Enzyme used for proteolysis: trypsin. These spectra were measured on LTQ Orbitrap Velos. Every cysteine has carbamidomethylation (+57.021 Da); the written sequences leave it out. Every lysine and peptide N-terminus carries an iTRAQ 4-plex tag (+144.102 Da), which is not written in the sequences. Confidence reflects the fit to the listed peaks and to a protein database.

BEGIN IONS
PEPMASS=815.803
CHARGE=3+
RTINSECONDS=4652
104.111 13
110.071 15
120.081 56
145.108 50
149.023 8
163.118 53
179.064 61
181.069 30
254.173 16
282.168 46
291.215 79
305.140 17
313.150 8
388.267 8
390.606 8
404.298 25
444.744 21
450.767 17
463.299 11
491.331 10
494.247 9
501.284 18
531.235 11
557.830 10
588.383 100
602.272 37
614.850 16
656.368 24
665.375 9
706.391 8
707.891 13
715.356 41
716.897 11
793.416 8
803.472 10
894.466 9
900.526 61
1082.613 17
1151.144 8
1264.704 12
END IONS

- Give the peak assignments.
  291.215 (y1) | 404.298 (y2) | 491.331 (y3) | 588.383 (y4) | 803.472 (y7) | 900.526 (y8) | 450.767 (y8^2+) | 557.830 (y10^2+) | 1082.613 (y19^2+) | 282.168 (b1) | 494.247 (b3) | 716.897 (b11^2+) | 707.891 (b11-H2O^2+) | 254.173 (a1) | 313.150 (int. PGGT) | 110.071 (imm H) | 145.108 (cleaved tag)

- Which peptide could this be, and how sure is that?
  HPDLVRPLQMTIPGGTPSLK 99%